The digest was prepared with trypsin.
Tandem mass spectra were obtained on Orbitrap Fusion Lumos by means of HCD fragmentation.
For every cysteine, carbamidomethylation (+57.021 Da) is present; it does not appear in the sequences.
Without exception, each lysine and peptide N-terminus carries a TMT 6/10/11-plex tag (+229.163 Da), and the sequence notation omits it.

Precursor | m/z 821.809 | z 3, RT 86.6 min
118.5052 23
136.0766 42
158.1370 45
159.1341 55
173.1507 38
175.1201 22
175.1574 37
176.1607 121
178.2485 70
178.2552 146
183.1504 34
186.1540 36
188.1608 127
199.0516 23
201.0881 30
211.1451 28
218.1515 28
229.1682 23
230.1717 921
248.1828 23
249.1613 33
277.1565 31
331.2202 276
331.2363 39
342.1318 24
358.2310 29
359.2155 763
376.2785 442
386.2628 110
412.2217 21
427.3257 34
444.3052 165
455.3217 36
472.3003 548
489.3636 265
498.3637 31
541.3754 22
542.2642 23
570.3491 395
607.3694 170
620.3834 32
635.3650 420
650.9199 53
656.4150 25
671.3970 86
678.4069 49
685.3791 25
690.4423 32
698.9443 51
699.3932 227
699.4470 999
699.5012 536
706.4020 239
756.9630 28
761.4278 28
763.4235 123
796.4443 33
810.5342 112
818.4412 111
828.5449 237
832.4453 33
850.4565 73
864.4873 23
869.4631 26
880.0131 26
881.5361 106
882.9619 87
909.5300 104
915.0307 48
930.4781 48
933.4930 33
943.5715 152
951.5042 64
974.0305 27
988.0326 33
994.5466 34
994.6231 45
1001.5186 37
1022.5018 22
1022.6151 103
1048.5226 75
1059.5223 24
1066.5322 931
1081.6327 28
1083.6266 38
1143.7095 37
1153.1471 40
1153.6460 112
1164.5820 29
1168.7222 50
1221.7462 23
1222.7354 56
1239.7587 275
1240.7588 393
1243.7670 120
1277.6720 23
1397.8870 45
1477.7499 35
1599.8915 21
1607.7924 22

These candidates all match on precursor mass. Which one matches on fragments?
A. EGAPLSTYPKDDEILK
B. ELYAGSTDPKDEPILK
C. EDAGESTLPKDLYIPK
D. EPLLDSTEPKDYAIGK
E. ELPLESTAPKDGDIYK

B. The b and y ions that match come to 4 for A, 21 for B, 2 for C, 2 for D and 3 for E.

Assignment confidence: secure, 99%
Assigned peaks:
136.0766: immonium Y
183.1504: int(PI-CO)
211.1451: int(PI)
230.1717: tag ion
249.1613: int(LY-CO)
277.1565: int(LY)
331.2202: a1
342.1318: int(DEP)
359.2155: b1
376.2785: y1
427.3257: int(PK-CO)
444.3052: a2
455.3217: int(PK)
472.3003: b2
489.3636: y2
570.3491: int(DPK)
607.3694: a3
635.3650: b3
650.9199: y7^2+
671.3970: int(TDPK)
678.4069: a4
685.3791: int(DPKD)
690.4423: y8-H2O^2+
699.3932: int(PKDE)
699.4470: y8^2+
699.5012: y4
706.4020: b4
756.9630: y9^2+
763.4235: b5
796.4443: int(PKDEP)
810.5342: y5-H2O
818.4412: b11^2+
828.5449: y5
832.4453: b6-H2O
850.4565: b6
882.9619: b12^2+
909.5300: int(PKDEPI)
915.0307: y13^2+
933.4930: b7-H2O
943.5715: y6
951.5042: b7
988.0326: b14^2+
1048.5226: b8-H2O
1066.5322: b8
1397.8870: y8